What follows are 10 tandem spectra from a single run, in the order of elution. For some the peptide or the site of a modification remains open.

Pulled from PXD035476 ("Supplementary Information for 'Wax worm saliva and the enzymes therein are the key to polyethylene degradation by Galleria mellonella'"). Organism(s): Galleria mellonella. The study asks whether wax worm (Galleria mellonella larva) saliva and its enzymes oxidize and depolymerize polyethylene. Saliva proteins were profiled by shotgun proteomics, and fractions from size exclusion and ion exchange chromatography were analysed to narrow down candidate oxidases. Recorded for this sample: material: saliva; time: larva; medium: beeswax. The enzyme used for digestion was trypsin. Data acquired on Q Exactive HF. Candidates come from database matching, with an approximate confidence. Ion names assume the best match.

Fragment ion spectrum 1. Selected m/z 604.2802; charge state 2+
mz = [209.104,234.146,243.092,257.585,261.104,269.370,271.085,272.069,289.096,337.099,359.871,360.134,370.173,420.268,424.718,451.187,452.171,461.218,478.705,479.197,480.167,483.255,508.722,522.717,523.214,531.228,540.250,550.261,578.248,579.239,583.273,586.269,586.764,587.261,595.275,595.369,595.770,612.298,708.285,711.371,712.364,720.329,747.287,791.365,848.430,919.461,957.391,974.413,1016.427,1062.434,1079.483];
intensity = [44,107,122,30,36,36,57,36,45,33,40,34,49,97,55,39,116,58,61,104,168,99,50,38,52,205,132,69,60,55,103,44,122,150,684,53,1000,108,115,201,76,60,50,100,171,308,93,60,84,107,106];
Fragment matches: 234.146 y2 +SK | 612.298 y5 +E[+21.9819]LN | 711.371 y6 +V | 848.430 y7 +H | 424.718 y7^2 | 919.461 y8 +A | 1079.483 y9 +C[+57.0215] | 540.250 y9^2 | 289.096 b2 +QC[+57.0215] | 360.134 b3 +A | 747.287 b6 +HVE[+21.9819] | 974.413 b8 +LN | 531.228 b9^2 +S | 271.085 b2-H2O | 272.069 b2-NH3 | 480.167 b4-NH3 | 578.248 b5-H2O | 579.239 b5-NH3 | 957.391 b8-NH3 | 478.705 b8-H2O^2 | 479.197 b8-NH3^2 | 522.717 b9-NH3^2 | 261.104 a2 | 595.275 precursor-H2O^2 | 595.770 precursor-NH3^2 | 209.104 internal AH
Call: QC[+57.0215]AHVELNSK with a sodium ion in place of a proton (+21.982 Da); the site is not settled
Posterior probability: 90%
Not ruled out: none close

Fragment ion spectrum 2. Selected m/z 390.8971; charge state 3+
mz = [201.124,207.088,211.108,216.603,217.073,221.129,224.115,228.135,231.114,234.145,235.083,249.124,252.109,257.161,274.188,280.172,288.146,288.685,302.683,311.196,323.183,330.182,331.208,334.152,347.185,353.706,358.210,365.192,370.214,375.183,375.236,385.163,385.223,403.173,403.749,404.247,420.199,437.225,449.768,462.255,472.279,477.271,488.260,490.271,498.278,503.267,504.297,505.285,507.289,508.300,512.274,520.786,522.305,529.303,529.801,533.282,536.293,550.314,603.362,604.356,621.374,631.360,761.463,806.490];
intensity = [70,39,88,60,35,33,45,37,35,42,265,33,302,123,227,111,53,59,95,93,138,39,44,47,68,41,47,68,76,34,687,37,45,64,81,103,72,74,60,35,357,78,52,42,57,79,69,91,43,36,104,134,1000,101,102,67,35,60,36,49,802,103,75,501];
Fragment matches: 274.188 y2 +VR | 375.236 y3 +T | 522.305 y4 +F | 621.374 y5 +V | 806.490 y6 +K[+57.0215] | 403.749 y6^2 | 472.279 y7^2 +H | 529.303 y8^2 +N | 228.135 b2 +LN | 365.192 b3 +H | 550.314 b4 +K[+57.0215] | 257.161 y2-NH3 | 358.210 y3-NH3 | 504.297 y4-H2O | 603.362 y5-H2O | 520.786 y8-NH3^2 | 211.108 b2-NH3 | 347.185 b3-H2O | 533.282 b4-NH3 | 490.271 b8-NH3^2 | 385.223 precursor-NH3^3 | 201.124 internal TV | 221.129 internal FT-CO | 224.115 internal NH-CO | 231.114 internal FT-H2O | 249.124 internal FT | 252.109 internal NH | 323.183 internal HK[+57.0215] | 437.225 internal NHK[+57.0215] | 536.293 internal NHK[+57.0215]V | 529.801 y8^2+i
Call: LNHK[+57.0215]VFTVR
Posterior probability: 75%
Not ruled out: none close

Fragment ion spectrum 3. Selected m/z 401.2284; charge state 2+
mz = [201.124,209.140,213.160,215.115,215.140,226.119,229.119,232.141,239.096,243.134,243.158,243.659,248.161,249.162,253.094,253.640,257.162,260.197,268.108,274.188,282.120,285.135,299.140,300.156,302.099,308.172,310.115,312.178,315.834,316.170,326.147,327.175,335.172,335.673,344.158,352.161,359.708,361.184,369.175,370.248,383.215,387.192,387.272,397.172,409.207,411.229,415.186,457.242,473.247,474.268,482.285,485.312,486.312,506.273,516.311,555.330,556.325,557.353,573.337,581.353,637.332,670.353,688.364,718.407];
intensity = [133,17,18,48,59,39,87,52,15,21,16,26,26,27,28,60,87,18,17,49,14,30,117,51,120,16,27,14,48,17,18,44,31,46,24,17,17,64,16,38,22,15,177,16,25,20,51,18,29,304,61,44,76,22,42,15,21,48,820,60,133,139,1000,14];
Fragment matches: 274.188 y2 +VR | 387.272 y3 +I | 516.311 y4 +E | 573.337 y5 +G | 688.364 y6 +N[+0.9840] | 229.119 b2 +IN[+0.9840] | 415.186 b4 +GE | 257.162 y2-NH3 | 370.248 y3-NH3 | 555.330 y5-H2O | 670.353 y6-H2O | 397.172 b4-H2O | 201.124 a2 | 213.160 internal IV | 215.140 internal EI-CO | 243.134 internal EI | 300.156 internal GEI | 302.099 internal N[+0.9840]GE
Call: IN[+0.9840]GEIVR
Posterior probability: 99%
Not ruled out: none close

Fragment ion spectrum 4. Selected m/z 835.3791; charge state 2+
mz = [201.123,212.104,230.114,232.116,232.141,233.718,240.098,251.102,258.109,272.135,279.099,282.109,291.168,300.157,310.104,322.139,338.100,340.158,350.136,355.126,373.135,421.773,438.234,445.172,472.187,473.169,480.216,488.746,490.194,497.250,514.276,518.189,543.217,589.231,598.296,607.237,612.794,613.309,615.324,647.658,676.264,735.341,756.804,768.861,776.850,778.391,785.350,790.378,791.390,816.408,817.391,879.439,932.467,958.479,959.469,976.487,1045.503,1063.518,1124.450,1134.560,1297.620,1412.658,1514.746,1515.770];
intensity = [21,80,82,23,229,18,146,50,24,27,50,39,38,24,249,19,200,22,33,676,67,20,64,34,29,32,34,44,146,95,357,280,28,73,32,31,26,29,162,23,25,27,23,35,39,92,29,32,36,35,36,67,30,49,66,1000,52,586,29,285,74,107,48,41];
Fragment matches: 514.276 y4 | 615.324 y5 +T | 778.391 y6 +Y | 879.439 y7 +T | 976.487 y8 +P | 488.746 y8^2 | 1063.518 y9 +S | 1134.560 y10 +A | 1297.620 y11 +Y | 1412.658 y12 +D | 258.109 b2 +E[+57.0215]A | 373.135 b3 +D | 607.237 b5 +YA | 272.135 y2-NH3 | 497.250 y4-NH3 | 598.296 y5-NH3 | 958.479 y8-H2O | 959.469 y8-NH3 | 1045.503 y9-H2O | 240.098 b2-H2O | 355.126 b3-H2O | 518.189 b4-H2O | 589.231 b5-H2O | 676.264 b6-H2O | 230.114 a2 | 251.102 internal DY-CO | 279.099 internal DY | 322.139 internal YAS | 350.136 internal ADY
Call: E[+57.0215]ADYASPTYTPQNR
Posterior probability: 55%
Not ruled out: [+57.0215]-EADYASPTYTPQNR 10%
The site of the modification is ambiguous.

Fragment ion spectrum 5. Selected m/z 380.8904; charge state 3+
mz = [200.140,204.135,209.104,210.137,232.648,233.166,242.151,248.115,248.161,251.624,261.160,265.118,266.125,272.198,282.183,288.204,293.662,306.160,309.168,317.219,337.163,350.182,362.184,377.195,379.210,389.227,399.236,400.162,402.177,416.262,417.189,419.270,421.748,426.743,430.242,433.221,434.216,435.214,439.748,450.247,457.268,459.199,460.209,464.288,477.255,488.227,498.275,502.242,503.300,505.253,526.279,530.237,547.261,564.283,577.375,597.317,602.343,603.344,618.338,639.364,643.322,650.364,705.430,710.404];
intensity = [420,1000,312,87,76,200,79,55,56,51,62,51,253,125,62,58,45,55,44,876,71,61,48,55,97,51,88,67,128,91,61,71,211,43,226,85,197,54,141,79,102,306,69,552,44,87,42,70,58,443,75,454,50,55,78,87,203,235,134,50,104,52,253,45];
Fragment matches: -
Call: unassigned

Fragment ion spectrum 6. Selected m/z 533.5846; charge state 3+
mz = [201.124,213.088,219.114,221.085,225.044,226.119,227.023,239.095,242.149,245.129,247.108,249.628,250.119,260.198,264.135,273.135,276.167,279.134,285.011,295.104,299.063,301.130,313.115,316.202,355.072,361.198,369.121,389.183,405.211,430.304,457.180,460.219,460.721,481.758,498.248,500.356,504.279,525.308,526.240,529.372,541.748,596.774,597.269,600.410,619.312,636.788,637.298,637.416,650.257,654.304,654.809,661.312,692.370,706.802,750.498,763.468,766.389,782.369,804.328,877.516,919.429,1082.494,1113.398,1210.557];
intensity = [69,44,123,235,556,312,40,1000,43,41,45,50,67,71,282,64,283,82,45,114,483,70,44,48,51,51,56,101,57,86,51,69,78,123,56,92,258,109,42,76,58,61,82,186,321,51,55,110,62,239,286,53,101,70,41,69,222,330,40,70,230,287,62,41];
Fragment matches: 276.167 y2 +TR | 405.211 y3 +E | 504.279 y4 +V | 619.312 y5 +D | 782.369 y6 +Y | 919.429 y7 +H | 460.219 y7^2 | 1082.494 y8 +Y | 541.748 y8^2 | 1210.557 y9 +Q | 654.304 y10^2 +P | 389.183 b4 | 596.774 y9-H2O^2 | 597.269 y9-NH3^2 | 264.135 a3 | 526.240 internal PQYH | 804.328 internal PQYHYD | 460.721 y7^2+i | 654.809 y10^2+i
Call: AGYPQYHYDVETR
Posterior probability: 90%
Not ruled out: none close

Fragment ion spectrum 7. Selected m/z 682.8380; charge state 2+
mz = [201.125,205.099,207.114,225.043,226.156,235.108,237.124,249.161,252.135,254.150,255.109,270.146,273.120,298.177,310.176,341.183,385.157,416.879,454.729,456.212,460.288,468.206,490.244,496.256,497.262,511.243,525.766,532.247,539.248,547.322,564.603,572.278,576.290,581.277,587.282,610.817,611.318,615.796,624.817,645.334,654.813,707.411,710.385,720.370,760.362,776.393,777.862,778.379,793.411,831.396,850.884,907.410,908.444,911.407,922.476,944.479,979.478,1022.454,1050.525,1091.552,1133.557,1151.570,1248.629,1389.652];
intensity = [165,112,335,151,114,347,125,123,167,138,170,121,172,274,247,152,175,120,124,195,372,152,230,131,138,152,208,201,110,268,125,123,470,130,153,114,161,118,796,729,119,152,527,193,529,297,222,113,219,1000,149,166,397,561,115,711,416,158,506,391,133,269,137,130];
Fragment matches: 532.247 y4 | 645.334 y5 +I | 760.362 y6 +D | 831.396 y7 +A | 944.479 y8 +L | 1091.552 y9 +F | 273.120 b3 +GSQ | 255.109 b3-H2O | 587.282 b6-NH3
Call: GSQFLADINNER via the M+1 peak
Posterior probability: 99%
Not ruled out: none close

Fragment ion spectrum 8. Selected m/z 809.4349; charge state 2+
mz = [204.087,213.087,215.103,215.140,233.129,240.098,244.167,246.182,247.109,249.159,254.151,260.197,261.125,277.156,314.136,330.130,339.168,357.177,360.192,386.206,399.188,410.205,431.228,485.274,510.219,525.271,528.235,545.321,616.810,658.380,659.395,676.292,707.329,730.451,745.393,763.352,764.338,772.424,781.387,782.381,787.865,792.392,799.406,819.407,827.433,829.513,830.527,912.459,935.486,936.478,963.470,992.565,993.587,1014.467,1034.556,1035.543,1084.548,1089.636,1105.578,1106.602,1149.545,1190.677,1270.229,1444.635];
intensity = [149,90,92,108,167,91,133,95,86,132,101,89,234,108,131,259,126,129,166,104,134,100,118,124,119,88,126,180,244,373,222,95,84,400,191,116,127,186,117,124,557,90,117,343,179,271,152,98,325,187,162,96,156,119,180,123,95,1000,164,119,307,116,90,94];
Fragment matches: 246.182 y2 +VK | 730.451 y7 | 829.513 y8 +V | 992.565 y9 +Y | 1089.636 y10 +P | 545.321 y10^2 | 1190.677 y11 +T | 215.103 b2 +VD | 330.130 b3 +D | 528.235 b5 +PT | 510.219 b5-H2O | 314.136 internal DPT | 360.192 internal PYV | 386.206 internal ASNL | 431.228 internal PYVA
Call: VDDPTPYVASNLVVK via the M+1 peak
Posterior probability: 99%
Not ruled out: none close

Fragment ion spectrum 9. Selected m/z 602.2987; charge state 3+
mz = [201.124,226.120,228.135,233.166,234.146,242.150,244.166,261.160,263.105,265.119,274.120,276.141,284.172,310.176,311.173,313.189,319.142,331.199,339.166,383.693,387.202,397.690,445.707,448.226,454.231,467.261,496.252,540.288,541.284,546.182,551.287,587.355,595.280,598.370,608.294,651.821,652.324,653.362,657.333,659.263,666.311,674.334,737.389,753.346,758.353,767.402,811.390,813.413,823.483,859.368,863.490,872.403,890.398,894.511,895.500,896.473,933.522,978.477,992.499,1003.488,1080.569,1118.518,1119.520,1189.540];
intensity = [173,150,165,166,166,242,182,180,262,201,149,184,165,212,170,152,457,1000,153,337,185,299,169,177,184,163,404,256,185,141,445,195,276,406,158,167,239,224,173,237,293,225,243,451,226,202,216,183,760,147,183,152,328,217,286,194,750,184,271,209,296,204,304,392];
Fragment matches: 234.146 y2 +SK | 331.199 y3 +P | 551.287 y5 +GY | 276.141 y5^2 | 666.311 y6 +N[+0.9840] | 753.346 y7 +S | 890.398 y8 +H | 445.707 y8^2 | 1003.488 y9 +L | 1118.518 y10 +D | 1189.540 y11 +A | 595.280 y11^2 | 651.821 y12^2 +L | 242.150 b3 +ALG | 313.189 y3-H2O | 872.403 y8-H2O | 339.166 b4-NH3 | 319.142 internal GNF | 652.324 y12^2+i
Call: ALGNFLADLHSN[+0.9840]GYPSK
Posterior probability: 90%
Not ruled out: none close

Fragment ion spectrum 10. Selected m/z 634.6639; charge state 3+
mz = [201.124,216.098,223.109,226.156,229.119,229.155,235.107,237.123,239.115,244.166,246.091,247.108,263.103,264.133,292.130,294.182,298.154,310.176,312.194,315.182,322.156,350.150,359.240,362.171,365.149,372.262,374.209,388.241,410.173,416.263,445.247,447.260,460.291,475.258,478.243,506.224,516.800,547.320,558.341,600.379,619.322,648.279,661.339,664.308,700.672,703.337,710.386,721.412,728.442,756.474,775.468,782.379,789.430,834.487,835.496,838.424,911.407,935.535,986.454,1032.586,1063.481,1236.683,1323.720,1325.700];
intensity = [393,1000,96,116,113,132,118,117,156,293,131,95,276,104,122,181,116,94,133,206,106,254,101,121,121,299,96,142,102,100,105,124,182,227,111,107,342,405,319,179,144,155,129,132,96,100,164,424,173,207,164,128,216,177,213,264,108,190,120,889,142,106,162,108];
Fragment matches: 244.166 y2 +PK | 372.262 y3 +K | 558.341 y4 +W | 721.412 y5 +Y | 834.487 y6 +I | 935.535 y7 +T | 1032.586 y8 +P | 516.800 y8^2 | 1236.683 y10 +GF | 1323.720 y11 +S | 216.098 b2 +SQ | 226.156 y2-H2O | 292.130 internal SGF | 294.182 internal PTI-H2O | 312.194 internal PTI | 362.171 internal FDV | 475.258 internal PTIY | 478.243 internal YWK | 661.339 internal PTIYW | 789.430 internal PTIYWK | 835.496 y6+i
Call: SQFDVSGFPTIYWKPK via the M+2 peak
Posterior probability: 99%
Not ruled out: none close